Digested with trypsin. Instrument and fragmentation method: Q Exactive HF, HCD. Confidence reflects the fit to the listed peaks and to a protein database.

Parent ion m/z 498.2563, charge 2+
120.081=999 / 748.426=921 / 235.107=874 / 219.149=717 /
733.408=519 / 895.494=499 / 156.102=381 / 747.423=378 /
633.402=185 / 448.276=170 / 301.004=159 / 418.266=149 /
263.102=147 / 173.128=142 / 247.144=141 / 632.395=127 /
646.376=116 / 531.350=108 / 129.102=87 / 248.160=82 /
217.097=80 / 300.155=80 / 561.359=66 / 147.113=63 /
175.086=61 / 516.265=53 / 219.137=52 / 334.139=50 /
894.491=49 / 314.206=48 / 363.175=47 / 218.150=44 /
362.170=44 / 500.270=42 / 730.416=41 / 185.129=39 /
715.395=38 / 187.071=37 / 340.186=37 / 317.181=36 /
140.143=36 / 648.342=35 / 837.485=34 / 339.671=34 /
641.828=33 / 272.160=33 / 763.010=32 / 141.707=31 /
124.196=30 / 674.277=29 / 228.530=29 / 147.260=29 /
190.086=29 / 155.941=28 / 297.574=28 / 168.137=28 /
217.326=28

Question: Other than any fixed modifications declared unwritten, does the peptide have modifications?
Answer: Yes, the peptide is modified: lactylation on K6.

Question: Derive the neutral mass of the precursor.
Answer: Neutral mass = 2 × (m/z − 1.00728) = 994.498 Da.

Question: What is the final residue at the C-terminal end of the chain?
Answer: Lysine, K.

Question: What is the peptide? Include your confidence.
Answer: DFSDIK[Lactyl]AK
Estimated probability: 90%

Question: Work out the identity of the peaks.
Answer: 120.081 F immonium, 235.107 a2, 733.408 y6, 418.266 y3, 263.102 b2, 646.376 y5, 531.350 y4, 129.102 y1-18, 147.113 y1, 516.265 SDIK[Lactyl] internal, 218.150 y2, 500.270 DIK[Lactyl]A internal, 715.395 y6-18

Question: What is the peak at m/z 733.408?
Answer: The peak at m/z 733.408 belongs to y6, i.e. the last 6 residues (SDIKAK), charge 1+.

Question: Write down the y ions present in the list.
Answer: y1, y2, y3, y4, y5 and y6.

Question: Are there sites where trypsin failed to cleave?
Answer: None.